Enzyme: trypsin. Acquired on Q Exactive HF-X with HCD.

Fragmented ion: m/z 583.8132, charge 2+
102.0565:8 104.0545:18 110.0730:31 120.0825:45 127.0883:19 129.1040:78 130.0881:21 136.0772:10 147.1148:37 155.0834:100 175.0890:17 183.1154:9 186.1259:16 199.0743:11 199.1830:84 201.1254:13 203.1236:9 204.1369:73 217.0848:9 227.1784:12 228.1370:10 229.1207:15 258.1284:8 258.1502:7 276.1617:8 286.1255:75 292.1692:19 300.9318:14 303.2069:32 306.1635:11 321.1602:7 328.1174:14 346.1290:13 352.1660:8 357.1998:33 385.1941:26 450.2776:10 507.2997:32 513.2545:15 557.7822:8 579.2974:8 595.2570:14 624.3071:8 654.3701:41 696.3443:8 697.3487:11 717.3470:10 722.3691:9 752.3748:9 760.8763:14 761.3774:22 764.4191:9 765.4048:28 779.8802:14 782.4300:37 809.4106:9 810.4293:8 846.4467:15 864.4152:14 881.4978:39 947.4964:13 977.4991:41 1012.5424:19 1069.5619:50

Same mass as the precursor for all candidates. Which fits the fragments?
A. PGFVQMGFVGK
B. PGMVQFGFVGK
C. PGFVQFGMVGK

B

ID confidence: 99%
What each peak is: imm(M) at 104.05; imm(F) at 120.08; a2 at 127.09; y1-H2O at 129.10; y1-NH3 at 130.09; y1 at 147.11; b2 at 155.08; y2-H2O at 186.13; y2 at 204.14; internal VQ at 228.14; a3 at 258.13; b3 at 286.13; y3 at 303.21; a4 at 357.20; b4 at 385.19; y4 at 450.28; y5 at 507.30; b5 at 513.25; y6 at 654.37; b7 at 717.35; y7-NH3 at 765.40; y7 at 782.43; b8 at 864.42; y8 at 881.50; y9 at 1012.54; y10 at 1069.56